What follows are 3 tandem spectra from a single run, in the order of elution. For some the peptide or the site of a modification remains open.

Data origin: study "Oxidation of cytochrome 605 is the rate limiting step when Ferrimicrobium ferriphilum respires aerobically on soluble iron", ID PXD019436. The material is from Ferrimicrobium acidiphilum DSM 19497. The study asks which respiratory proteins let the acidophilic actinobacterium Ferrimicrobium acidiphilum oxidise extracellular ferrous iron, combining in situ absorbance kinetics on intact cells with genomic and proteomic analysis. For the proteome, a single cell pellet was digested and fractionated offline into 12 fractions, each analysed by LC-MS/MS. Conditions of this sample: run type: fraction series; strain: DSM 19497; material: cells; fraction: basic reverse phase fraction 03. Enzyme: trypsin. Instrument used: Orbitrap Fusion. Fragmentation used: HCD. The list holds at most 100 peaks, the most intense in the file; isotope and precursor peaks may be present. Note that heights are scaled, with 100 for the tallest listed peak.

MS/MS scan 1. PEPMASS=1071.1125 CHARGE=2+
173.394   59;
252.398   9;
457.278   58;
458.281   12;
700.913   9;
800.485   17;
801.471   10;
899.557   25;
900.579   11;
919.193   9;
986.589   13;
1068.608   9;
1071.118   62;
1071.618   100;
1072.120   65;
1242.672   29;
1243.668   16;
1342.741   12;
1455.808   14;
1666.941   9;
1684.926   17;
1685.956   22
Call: KGSTVTLLVSSGPASVTVPNVK (prob. 0.60)
Measured neutral mass: 2140.210 Da
Peaks accounted for:
457.278  y_4
458.281  y_4 isotope
800.485  b_8
899.557  b_9
986.589  b_10
1068.608  y_11
1071.118  precursor++
1071.618  precursor++ isotope
1072.120  precursor++ 2nd isotope
1242.672  y_13
1243.668  y_13 isotope
1666.941  b_18-H2O

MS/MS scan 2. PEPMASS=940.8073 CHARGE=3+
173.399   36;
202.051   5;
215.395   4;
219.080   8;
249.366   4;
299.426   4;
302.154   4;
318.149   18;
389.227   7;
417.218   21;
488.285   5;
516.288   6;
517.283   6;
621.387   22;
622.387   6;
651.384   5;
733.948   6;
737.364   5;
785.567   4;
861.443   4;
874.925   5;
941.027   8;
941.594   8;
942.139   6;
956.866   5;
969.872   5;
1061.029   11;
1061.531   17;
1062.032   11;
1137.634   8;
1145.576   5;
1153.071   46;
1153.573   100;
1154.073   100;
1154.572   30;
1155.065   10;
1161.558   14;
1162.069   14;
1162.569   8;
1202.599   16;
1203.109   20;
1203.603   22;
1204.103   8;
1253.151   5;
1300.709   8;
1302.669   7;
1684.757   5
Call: AM(ox)VVVPSPMGGDYTVYSSTQIPHVLR (prob. 0.90)
Measured neutral mass: 2819.400 Da; Stretches of unproven order: A1-M2, P6-S7, P8-V15, S17-I21, P22-R26
Peaks accounted for:
219.080  b_2
318.149  b_3
417.218  b_4
516.288  b_5
621.387  y_5
622.387  y_5 isotope
1061.029  y_19++
1061.531  y_19++ isotope
1062.032  y_19++ 2nd isotope
1137.634  y_10
1153.071  y_21++
1153.573  y_21++ isotope
1154.073  y_21++ 2nd isotope
1154.572  y_21++ 3rd isotope
1202.599  y_22++
1203.109  y_22++ isotope
1203.603  y_22++ 2nd isotope
1204.103  y_22++ 3rd isotope
1300.709  y_11

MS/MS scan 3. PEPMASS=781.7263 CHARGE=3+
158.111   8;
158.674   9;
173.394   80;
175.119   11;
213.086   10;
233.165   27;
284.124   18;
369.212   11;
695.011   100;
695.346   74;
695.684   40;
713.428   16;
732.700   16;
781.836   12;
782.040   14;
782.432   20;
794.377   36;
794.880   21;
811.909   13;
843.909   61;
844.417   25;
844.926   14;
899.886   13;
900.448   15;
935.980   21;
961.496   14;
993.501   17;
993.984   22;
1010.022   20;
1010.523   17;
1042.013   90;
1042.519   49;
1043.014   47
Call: FLPDAIVAM(ox)LTGEHINVSEDR (prob. 0.90)
Measured neutral mass: 2342.157 Da; Stretches of unproven order: A8-D20
Peaks accounted for:
175.119  y_1
213.086  internal PD
233.165  a_2
284.124  internal PDA
695.011  y_19+++
695.346  y_19+++ isotope
695.684  y_19+++ 2nd isotope
732.700  y_20+++
794.377  y_14++
794.880  y_14++ isotope
811.909  y_15-CH4SO++
843.909  y_15++
844.417  y_15++ isotope
844.926  y_15++ 2nd isotope
900.448  y_16++
935.980  y_17++
993.501  y_18++
1042.013  y_19++
1042.519  y_19++ isotope
1043.014  y_19++ 2nd isotope